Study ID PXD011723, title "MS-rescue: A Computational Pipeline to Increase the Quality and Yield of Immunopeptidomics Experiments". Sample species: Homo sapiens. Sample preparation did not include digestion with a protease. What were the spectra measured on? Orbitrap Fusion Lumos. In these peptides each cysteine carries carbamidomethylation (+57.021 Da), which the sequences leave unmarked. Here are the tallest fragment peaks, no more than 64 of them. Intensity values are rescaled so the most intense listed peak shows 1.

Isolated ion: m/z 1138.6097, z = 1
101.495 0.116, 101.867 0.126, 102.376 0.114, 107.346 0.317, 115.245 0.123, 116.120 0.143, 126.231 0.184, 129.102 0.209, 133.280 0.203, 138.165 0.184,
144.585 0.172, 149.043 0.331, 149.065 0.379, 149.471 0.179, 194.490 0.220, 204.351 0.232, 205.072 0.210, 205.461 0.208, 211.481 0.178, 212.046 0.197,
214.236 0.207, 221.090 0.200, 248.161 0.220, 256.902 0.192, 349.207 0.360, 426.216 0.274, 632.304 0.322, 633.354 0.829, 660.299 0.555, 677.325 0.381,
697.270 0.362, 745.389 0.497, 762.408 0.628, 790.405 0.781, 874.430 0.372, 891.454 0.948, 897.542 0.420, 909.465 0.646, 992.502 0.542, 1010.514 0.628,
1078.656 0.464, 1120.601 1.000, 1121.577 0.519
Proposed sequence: KTFEGNLTTK
Reliability: 99%
Other possibilities: n/a
Molecular formula: C50H83N13O17
Explained intensity: 56%
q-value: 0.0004
Protein match: Pre-mRNA-processing-splicing factor 8 (PRPF8, Q6P2Q9)
Location: 1792-1801
Protein's organism: Homo sapiens
Precursor neutral mass: 1137.602 Da
Stretches of unproven order: F3-E4, G5-N6
Peak labels:
precursor-H2O+ 1120.601
b8+ 891.454
y6+ 633.354
b7+ 790.405
y8+ 909.465
y9+ 1010.514
a7+ 762.408
b6-NH3+ 660.299
b9+ 992.502
precursor-NH3+ 1121.577
b6+ 677.325
b8-NH3+ 874.430
y3+ 349.207
y2+ 248.161
y1-H2O+ 129.102